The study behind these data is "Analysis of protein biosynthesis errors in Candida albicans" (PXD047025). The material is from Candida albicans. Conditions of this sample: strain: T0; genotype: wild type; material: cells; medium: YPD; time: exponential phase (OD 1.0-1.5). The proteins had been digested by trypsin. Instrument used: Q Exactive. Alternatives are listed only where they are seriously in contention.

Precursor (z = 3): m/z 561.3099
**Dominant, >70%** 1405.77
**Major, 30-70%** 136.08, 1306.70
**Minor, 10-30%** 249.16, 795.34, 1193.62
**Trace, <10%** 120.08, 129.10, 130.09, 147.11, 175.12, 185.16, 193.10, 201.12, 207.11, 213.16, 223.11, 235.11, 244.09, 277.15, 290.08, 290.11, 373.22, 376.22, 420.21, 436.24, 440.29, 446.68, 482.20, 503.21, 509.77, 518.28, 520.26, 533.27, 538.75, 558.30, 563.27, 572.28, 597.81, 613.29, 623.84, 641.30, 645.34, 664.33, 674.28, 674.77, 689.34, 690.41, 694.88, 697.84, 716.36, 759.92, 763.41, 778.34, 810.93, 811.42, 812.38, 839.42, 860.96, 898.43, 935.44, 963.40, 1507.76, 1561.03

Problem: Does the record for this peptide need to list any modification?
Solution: No modifications to list.

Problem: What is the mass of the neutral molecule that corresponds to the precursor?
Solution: 1680.908 Da, where the mass equals 3 times (m/z − 1.00728).

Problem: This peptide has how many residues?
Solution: It contains 15 residues.

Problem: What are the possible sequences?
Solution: YIVLASHLGRPNGER
Estimated confidence: high, 99%

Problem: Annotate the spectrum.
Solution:
1405.77	y13
1306.70	y12
136.08	immonium Y
1193.62	y11
249.16	a2
277.15	b2
645.34	y12-17^2+
175.12	y1
694.88	y13-17^2+
759.92	y14^2+
436.24	y12^3+
572.28	y5
376.22	b3
518.28	y9^2+
213.16	internal IV
185.16	internal IV-28
509.77	y9-17^2+